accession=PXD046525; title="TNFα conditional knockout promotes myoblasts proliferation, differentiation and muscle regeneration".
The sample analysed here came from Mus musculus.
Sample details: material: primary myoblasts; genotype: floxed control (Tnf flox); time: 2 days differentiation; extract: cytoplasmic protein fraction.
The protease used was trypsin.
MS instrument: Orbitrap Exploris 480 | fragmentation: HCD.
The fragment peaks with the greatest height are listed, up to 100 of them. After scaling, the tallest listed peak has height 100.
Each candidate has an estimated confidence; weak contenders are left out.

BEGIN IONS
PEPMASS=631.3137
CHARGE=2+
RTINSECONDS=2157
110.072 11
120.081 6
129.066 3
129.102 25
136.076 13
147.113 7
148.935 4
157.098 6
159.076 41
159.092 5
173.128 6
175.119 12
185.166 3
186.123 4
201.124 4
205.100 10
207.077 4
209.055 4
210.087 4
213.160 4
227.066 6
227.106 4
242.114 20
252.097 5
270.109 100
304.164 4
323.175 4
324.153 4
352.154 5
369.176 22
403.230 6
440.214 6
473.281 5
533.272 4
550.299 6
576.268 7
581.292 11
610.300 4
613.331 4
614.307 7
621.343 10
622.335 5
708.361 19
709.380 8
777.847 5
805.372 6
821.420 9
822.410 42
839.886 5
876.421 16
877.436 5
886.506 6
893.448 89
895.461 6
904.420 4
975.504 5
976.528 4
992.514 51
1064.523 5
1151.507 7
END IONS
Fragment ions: [(175.119, "y1"), (304.164, "y2"), (403.230, "y3"), (550.299, "y4"), (708.361, "y6"), (822.410, "y7"), (893.448, "y8"), (992.514, "y9"), (270.109, "b2"), (369.176, "b3"), (440.214, "b4"), (533.272, "y4-NH3"), (876.421, "y8-NH3"), (252.097, "b2-H2O"), (352.154, "b3-NH3"), (242.114, "a2"), (159.076, "int(SA)"), (120.081, "F immonium")]
Rank 1: [Delta:H(2)C(2)]-DQVANSAFVER (prob. 0.85)
Share of listed intensity explained: 63%; Bonds covered: 8 of 10; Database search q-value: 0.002; From protein: Heat shock protein HSP 90-alpha (Hsp90aa1, P07901); Order not fixed by the main ion series: D1-Q2, S6-A7